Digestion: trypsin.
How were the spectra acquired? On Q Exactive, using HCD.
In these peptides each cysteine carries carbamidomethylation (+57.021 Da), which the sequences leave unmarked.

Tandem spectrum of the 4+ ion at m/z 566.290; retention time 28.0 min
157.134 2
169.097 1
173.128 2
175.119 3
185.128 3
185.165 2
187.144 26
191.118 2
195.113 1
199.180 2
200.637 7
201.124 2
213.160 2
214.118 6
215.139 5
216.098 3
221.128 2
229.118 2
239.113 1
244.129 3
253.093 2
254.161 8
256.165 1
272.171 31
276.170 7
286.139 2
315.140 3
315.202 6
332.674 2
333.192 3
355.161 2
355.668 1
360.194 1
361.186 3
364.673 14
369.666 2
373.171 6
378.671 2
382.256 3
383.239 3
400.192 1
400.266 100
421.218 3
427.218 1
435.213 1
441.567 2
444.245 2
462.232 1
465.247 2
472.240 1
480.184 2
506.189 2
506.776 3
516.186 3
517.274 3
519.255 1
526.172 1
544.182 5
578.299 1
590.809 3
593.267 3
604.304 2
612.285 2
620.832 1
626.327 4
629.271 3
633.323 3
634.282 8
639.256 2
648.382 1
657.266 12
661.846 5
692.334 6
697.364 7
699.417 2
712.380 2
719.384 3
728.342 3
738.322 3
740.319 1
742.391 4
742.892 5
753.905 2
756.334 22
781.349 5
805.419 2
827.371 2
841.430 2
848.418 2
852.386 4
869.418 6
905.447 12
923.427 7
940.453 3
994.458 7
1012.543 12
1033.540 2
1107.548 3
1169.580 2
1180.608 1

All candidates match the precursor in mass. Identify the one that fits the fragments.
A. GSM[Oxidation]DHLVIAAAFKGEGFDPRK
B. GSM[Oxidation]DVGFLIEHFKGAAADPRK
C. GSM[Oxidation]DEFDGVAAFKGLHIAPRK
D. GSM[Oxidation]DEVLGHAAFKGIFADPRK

Final answer: A, GSM[Oxidation]DHLVIAAAFKGEGFDPRK. Match counts for b and y ions: 24 for A, 3 for B, 2 for C and 2 for D.

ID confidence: 99%
Peak assignments:
y3: 400.27
y3^2+: 200.64
y6: 719.38
y6^2+: 360.19
y7: 848.42
y8: 905.45
y9: 1033.54
y9^2+: 517.27
y10: 1180.61
y10^2+: 590.81
y11^2+: 626.33
y12^2+: 661.85
y12^3+: 441.57
y13^2+: 697.36
y13^3+: 465.25
y14^2+: 753.91
b5: 544.18
b6: 657.27
b7: 756.33
b7^2+: 378.67
b8: 869.42
b8^2+: 435.21
b9: 940.45
b14^3+: 472.24
y3-H2O: 382.26
y3-NH3: 383.24
b5-CH4SO: 480.18
b5-H2O: 526.17
b6-CH4SO: 593.27
b6-H2O: 639.26
b7-CH4SO: 692.33
b7-H2O: 738.32
b7-H2O^2+: 369.67
b8-CH4SO: 805.42
b18-NH3^2+: 923.43
a5: 516.19
a6: 629.27
a7: 728.34
IA-CO internal: 157.13
IA internal: 185.13
LV-CO internal: 185.17
LV internal: 213.16
AAA internal: 214.12
DH internal: 253.09
PR internal: 254.16
IAA internal: 256.17
FK internal: 276.17
FKG internal: 333.19
AAAF internal: 361.19
FKGE internal: 462.23